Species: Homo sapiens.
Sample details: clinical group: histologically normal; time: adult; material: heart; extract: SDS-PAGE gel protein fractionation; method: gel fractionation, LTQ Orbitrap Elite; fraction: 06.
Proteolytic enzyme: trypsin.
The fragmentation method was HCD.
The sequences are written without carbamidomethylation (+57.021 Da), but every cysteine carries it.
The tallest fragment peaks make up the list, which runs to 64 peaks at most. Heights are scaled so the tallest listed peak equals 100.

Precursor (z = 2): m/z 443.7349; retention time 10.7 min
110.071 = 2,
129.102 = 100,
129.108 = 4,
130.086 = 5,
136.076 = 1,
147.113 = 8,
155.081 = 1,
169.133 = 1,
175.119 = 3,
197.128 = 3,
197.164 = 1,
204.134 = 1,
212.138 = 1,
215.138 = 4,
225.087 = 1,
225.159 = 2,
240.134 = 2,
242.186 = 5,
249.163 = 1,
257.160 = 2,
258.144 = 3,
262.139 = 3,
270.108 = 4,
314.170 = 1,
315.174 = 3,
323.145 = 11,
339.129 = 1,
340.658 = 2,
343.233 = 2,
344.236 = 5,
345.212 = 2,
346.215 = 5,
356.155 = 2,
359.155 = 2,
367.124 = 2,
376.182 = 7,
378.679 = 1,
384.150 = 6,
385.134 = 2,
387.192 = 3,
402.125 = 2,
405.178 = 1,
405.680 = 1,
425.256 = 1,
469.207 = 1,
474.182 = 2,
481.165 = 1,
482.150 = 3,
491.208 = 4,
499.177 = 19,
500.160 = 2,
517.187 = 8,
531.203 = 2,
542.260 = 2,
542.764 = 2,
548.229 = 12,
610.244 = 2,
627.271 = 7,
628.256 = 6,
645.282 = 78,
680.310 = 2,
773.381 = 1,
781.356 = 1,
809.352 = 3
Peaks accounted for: 147.11 [y1], 262.14 [y2], 376.18 [y3], 491.21 [y4], 548.23 [y5], 645.28 [y6], 323.15 [y6++], 773.38 [y7], 387.19 [y7++], 242.19 [b2], 129.10 [y1-H2O], 130.09 [y1-NH3], 359.16 [y3-NH3], 474.18 [y4-NH3], 531.20 [y5-NH3], 627.27 [y6-H2O], 628.26 [y6-NH3], 378.68 [y7-NH3++], 225.16 [b2-NH3], 155.08 [internal PG], 270.11 [internal PGD], 384.15 [internal PGDN], 402.13 [internal GDND], 499.18 [internal PGDND]
Suggested sequence: IKPGDNDK
Estimated probability: 99%
Chemical formula: C37H63N11O14; Mass error: -0.4 ppm; Intensity explained: 77%; Bonds covered: 7 of 7; Protein: Titin (TTN, Q8WZ42); Organism: Homo sapiens; Precursor neutral mass: 885.455 Da; Stretches of unproven order: none